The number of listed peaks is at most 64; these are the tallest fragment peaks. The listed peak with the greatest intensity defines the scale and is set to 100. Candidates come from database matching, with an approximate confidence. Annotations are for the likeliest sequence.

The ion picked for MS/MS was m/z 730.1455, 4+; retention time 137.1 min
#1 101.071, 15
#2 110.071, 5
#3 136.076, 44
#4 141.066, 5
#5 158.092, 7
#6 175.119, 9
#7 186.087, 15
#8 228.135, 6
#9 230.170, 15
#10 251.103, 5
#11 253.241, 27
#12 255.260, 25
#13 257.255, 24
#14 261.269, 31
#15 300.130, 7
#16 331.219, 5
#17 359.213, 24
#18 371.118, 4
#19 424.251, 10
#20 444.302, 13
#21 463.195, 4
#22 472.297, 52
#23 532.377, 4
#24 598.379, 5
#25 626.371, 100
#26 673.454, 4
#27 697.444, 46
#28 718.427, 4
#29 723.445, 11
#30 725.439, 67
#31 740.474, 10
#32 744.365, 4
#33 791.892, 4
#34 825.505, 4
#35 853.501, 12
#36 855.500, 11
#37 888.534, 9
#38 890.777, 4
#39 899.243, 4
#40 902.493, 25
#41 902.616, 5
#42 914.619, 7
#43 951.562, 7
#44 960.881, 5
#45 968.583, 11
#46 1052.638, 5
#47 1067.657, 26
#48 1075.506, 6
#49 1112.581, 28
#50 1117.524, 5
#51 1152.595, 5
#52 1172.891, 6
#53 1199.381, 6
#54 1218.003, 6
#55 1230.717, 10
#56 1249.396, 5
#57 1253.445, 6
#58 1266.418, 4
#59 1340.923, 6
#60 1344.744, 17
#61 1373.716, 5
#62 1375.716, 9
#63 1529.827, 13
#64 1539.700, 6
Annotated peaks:
- 175.119: y1+
- 532.377: y2+
- 740.474: y4+
- 855.500: y5+
- 968.583: y6+
- 1067.657: y7+
- 1230.717: y8+
- 1529.827: y11+
- 359.213: b1+
- 472.297: b2+
- 626.371: b4+
- 725.439: b5+
- 853.501: b6+
- 1112.581: b9+
- 158.092: y1-NH3+
- 723.445: y4-NH3+
- 951.562: y6-NH3+
- 331.219: a1+
- 444.302: a2+
- 598.379: a4+
- 697.444: a5+
- 825.505: a6+
- 186.087: QG internal
- 228.135: VQ internal
- 300.130: NAN internal
- 463.195: NANY internal
- 101.071: immonium Q
- 110.071: immonium H
- 136.076: immonium Y
- 230.170: tag ion
Possible peptides:
* (tmt)-EIPGVQGSDYINANYVLDAHK(tmt)R (0.99)
Molecular formula: C124[13C]8H207N33[15N]2O39; Precursor mass error: +1.0 ppm; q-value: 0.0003; Protein match: protein-tyrosine-phosphatase (MGAL_10B063198, A0A8B6H169); Protein positions: 82-103; Species: Mytilus galloprovincialis; Neutral mass: 2916.553 Da

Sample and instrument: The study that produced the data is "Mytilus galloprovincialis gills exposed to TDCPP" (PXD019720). The specimen is from Mytilus galloprovincialis. Sample details: run type: fraction series; material: gills; mixed conditions: control, solvent control (acetone) and TDCPP 10 µg/L at 7 and 28 days; extract: high pH reversed-phase peptide fraction; fraction: fraction 5. Digestion protease: trypsin. The data come from LTQ Orbitrap Elite.